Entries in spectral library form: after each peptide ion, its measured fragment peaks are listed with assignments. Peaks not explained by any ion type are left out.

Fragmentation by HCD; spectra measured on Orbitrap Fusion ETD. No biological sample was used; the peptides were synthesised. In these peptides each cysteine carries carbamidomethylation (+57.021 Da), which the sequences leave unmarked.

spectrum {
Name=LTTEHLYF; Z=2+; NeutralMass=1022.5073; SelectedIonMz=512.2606
#Mass;Abund;Annotation
110.071;39;immonium H
120.081;100;immonium F
136.075;72;immonium Y
166.086;61;y1
187.144;79;a2
197.128;16;b2-H2O
215.138;44;b2
249.160;14;internal-LY-CO
251.149;23;internal-HL
267.108;10;internal-EH
277.155;5;internal-LY
329.148;26;y2
368.156;50;internal-TEH
380.194;9;internal-EHL
414.215;10;internal-HLY
469.200;24;internal-TTEH
481.239;60;internal-TEHL
554.289;20;a5
564.282;10;b5-H2O
579.288;18;y4
582.287;71;b5
667.382;10;a6
677.366;11;b6-H2O
695.372;37;b6
809.377;48;y6
858.435;19;b7
910.434;50;y7
}
Est. probability: 99%

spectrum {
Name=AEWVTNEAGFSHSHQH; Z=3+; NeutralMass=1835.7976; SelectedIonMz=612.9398
#Mass;Abund;Annotation
101.071;15;immonium Q
102.055;15;immonium E
110.071;33;immonium H
120.081;26;immonium F
156.076;44;y1
159.091;100;immonium W
173.092;48;a2
201.087;37;b2
216.099;21;internal-TN
244.093;13;internal-NE
258.159;33;internal-WV-CO
267.109;8;y2-NH3
286.154;7;internal-WV
387.162;27;b3
415.202;8;internal-EWV
468.711;7;y8²⁺
504.228;14;y9²⁺
560.248;7;y10-NH3²⁺
625.763;26;y11²⁺
667.792;15;y12-NH3²⁺
676.290;88;y12²⁺
725.827;44;y13²⁺
732.329;15;y6
818.866;31;y14²⁺
936.415;30;y8
1007.447;25;y9
}
Est. probability: 99%